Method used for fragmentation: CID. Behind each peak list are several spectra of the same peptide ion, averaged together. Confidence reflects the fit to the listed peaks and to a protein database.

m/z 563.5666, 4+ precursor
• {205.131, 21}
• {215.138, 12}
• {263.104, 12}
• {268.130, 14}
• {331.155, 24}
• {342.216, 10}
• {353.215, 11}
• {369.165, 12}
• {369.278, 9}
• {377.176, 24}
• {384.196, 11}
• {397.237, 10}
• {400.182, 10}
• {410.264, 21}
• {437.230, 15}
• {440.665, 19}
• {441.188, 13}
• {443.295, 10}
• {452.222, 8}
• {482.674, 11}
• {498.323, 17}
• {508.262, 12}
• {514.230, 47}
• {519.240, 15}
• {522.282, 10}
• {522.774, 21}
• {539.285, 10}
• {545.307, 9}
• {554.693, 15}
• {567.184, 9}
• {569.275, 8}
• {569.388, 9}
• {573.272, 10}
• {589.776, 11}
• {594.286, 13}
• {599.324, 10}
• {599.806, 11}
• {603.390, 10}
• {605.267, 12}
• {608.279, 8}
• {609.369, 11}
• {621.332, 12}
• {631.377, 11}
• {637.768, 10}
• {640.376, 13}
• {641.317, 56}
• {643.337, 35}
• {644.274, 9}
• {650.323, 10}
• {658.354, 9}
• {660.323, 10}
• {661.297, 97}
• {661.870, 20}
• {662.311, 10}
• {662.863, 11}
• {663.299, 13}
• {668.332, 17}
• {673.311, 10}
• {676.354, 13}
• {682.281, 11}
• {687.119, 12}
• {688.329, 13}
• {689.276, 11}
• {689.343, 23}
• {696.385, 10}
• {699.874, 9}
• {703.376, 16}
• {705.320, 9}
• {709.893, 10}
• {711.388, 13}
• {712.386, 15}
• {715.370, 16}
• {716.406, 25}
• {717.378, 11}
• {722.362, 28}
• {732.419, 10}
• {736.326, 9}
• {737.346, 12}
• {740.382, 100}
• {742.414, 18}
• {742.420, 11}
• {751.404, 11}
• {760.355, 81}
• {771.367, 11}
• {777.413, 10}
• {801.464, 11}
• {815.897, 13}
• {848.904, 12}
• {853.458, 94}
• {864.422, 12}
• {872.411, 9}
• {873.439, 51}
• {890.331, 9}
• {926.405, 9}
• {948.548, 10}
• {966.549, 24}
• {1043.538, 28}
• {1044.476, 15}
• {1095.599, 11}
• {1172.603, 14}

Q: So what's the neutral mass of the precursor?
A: With 1.00728 as the proton mass, (m/z − 1.00728) × 4 = 2250.237 Da.

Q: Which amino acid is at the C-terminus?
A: Arginine, i.e. R.

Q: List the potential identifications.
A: KVNPSDVIILEGILVFHDSR
Probability correct: 99%

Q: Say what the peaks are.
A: 377.176: y3, 514.230: y4, 661.297: y5, 331.155: y5(2+), 760.355: y6, 873.439: y7, 437.230: y7(2+), 1043.538: y9, 522.282: y9(2+), 1172.603: y10, 643.337: y11(2+), 699.874: y12(2+), 342.216: b3, 641.317: b6, 740.382: b7, 853.458: b8, 966.549: b9, 644.274: y5-NH3, 508.262: b5-H2O, 722.362: b7-H2O, 948.548: b9-H2O, 712.386: a7, 384.196: VFH internal, 662.311: y5 isotope

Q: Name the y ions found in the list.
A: y3, y4, y5, y6, y7, y9, y10, y11 and y12.

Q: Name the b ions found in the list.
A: b3, b6, b7, b8 and b9.

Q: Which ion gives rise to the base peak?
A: The peak at m/z 740.382 comes from b7, that is, the first 7 residues (KVNPSDV), charge 1+.

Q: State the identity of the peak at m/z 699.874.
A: m/z 699.874 is identified as y12(2+), representing the last 12 residues (ILEGILVFHDSR), charge 2+.